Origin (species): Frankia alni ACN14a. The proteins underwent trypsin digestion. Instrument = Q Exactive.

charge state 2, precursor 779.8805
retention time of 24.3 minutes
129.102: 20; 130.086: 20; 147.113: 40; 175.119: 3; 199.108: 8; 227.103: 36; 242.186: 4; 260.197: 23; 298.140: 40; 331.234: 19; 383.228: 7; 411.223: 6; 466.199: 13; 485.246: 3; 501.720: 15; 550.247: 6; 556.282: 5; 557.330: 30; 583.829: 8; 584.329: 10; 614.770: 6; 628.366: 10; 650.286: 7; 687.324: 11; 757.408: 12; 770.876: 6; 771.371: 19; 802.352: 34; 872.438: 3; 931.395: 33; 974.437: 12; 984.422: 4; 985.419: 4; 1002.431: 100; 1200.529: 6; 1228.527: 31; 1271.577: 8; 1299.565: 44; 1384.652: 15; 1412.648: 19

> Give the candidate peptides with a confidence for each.
#1 REQAAMDEAPEAIK (confident)

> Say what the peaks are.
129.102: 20 [y1-H2O]; 130.086: 20 [y1-NH3]; 147.113: 40 [y1]; 175.119: 3 [unknown]; 199.108: 8 [int PE-CO]; 227.103: 36 [int PE]; 242.186: 4 [y2-H2O]; 260.197: 23 [y2]; 298.140: 40 [int EAP]; 331.234: 19 [y3]; 383.228: 7 [unknown]; 411.223: 6 [int PEAI]; 466.199: 13 [b8^2]; 485.246: 3 [b4]; 501.720: 15 [b9^2]; 550.247: 6 [b10^2]; 556.282: 5 [b5]; 557.330: 30 [y5]; 583.829: 8 [unknown]; 584.329: 10 [unknown]; 614.770: 6 [b11^2]; 628.366: 10 [y6]; 650.286: 7 [b12^2]; 687.324: 11 [b6]; 757.408: 12 [y7]; 770.876: 6 [precursor-H2O^2]; 771.371: 19 [precursor-NH3^2]; 802.352: 34 [b7]; 872.438: 3 [y8]; 931.395: 33 [b8]; 974.437: 12 [a9]; 984.422: 4 [b9-H2O]; 985.419: 4 [b9-H2O isotope]; 1002.431: 100 [b9]; 1200.529: 6 [a11]; 1228.527: 31 [b11]; 1271.577: 8 [a12]; 1299.565: 44 [b12]; 1384.652: 15 [y13-H2O]; 1412.648: 19 [b13]

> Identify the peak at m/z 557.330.
mz=557.330; ion=y5; description=the last 5 residues (PEAIK), charge 1+

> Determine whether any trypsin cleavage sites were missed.
1 (after R1).